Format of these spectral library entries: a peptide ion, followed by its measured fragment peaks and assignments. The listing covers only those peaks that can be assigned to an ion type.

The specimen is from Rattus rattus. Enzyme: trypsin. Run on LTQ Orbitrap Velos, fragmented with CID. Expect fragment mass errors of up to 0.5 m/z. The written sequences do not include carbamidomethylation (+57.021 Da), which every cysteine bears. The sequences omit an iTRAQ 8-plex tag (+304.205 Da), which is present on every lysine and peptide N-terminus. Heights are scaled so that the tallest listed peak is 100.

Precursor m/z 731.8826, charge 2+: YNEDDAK
440.4 11 <a1>
451.4 18 <y1>
468.3 28 <b1>
522.4 100 <y2>
523.4 17 <y2 iso1>
582.3 23 <b2>
637.3 44 <y3>
638.3 21 <y3 iso1>
683.3 13 <a3>
752.2 16 <y4>
826.2 52 <b4>
827.2 20 <b4 iso1>
995.2 42 <y6>
996.2 15 <y6 iso1>
Confidence: secure, 99%

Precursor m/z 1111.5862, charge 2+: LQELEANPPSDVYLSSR
390.3 3 <a1>
418.3 22 <b1>
546.3 17 <b2>
547.3 4 <b2 iso1>
625.5 5 <y5>
647.5 5 <a3>
675.5 32 <b3>
676.5 12 <b3 iso1>
724.5 39 <y6>
725.5 17 <y6 iso1>
760.6 6 <a4>
788.6 30 <b4>
789.6 11 <b4 iso1>
839.5 5 <y7>
889.7 5 <a5>
917.6 54 <b5>
918.6 19 <b5 iso1>
926.6 3 <y8>
988.6 40 <b6>
989.6 15 <b6 iso1>
1023.6 22 <y9>
1024.6 10 <y9 iso1>
1074.6 10 <a7>
1084.5 8 <b7-H2O>
1085.6 14 <b7-NH3>
1086.7 6 <b7-NH3 iso1>
1120.6 100 <y10>
1121.6 74 <y10 iso1>
1199.6 8 <b8>
1200.7 4 <b8 iso1>
1217.7 5 <y11-NH3>
1218.6 4 <y11-NH3 iso1>
1234.6 31 <y11>
1235.7 21 <y11 iso1>
1305.7 27 <y12>
1306.6 23 <y12 iso1>
1416.7 4 <y13-H2O>
1434.7 17 <y13>
1435.7 14 <y13 iso1>
1481.8 3 <b11-NH3>
1498.8 10 <b11>
1499.8 7 <b11 iso1>
1547.7 17 <y14>
1548.8 14 <y14 iso1>
1658.8 4 <y15-H2O>
1659.8 5 <y15-NH3>
1676.8 9 <y15>
1677.7 12 <y15 iso1>
1787.9 10 <y16-NH3>
1788.9 9 <y16-NH3 iso1>
1804.9 9 <y16>
Confidence: secure, 99%

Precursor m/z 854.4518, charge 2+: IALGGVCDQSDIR
288.3 56 <y2>
390.4 12 <a1>
418.4 67 <b1>
419.4 8 <b1 iso1>
489.4 48 <b2>
490.4 8 <y4>
574.5 8 <a3>
600.4 10 <y5-H2O>
601.4 10 <y5-NH3>
602.5 36 <b3>
603.5 9 <b3 iso1>
618.4 53 <y5>
619.4 13 <y5 iso1>
659.6 12 <b4>
716.7 11 <b5>
733.5 6 <y6>
815.7 18 <b6>
816.7 5 <b6 iso1>
876.6 5 <y7-NH3>
893.5 15 <y7>
894.5 7 <y7 iso1>
975.7 6 <b7>
992.5 8 <y8>
993.6 5 <y8 iso1>
1049.6 20 <y9>
1050.6 10 <y9 iso1>
1089.7 6 <y10-NH3>
1090.7 50 <b8>
1091.7 23 <b8 iso1>
1106.6 85 <y10>
1107.6 42 <y10 iso1>
1218.7 6 <b9>
1219.7 40 <y11>
1220.6 23 <y11 iso1>
1290.7 100 <y12>
1291.6 63 <y12 iso1>
1420.7 59 <b11>
1421.7 51 <b11 iso1>
1533.8 5 <b12>
Confidence: secure, 99%